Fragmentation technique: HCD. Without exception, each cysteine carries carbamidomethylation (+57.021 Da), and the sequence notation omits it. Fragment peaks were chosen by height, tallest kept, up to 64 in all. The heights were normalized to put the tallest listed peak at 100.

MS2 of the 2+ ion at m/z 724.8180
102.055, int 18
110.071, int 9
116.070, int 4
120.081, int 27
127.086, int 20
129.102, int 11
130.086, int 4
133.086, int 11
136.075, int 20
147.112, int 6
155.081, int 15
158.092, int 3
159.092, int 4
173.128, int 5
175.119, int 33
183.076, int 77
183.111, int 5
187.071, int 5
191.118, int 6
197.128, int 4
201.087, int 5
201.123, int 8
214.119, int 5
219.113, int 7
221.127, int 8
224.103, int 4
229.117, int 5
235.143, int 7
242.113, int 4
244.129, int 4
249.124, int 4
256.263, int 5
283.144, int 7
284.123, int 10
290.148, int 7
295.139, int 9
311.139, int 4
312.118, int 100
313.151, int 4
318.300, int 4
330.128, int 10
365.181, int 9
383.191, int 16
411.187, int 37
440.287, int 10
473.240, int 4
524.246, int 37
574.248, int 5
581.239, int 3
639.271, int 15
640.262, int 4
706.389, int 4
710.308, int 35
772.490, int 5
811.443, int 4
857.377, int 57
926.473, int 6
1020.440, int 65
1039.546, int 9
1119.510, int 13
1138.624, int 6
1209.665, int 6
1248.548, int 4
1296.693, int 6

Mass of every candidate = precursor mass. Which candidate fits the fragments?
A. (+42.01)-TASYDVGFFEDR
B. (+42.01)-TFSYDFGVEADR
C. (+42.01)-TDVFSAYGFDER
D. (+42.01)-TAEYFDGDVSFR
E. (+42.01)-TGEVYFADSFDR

Answer E: (+42.01)-TGEVYFADSFDR. The number of matched b and y ions is 3 for A, 2 for B, 2 for C, 1 for D and 11 for E.

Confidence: confident
Ion assignments:
b3-H2O: 312.118
b2-H2O: 183.076
y8: 1020.440
y7: 857.377
b4-H2O: 411.187
y4: 524.246
y6: 710.308
y1: 175.119
immonium F: 120.081
immonium Y: 136.075
immonium E: 102.055
y5: 639.271
y9: 1119.510
b3: 330.128
internal EV-CO: 201.123
internal FA: 219.113
y2: 290.148
internal YF-CO: 283.144
internal FA-CO: 191.118
internal GE: 187.071
b5-H2O: 574.248
b2: 201.087
internal EV: 229.117
a1: 116.070
y10: 1248.548
internal YF: 311.139
y1-NH3: 158.092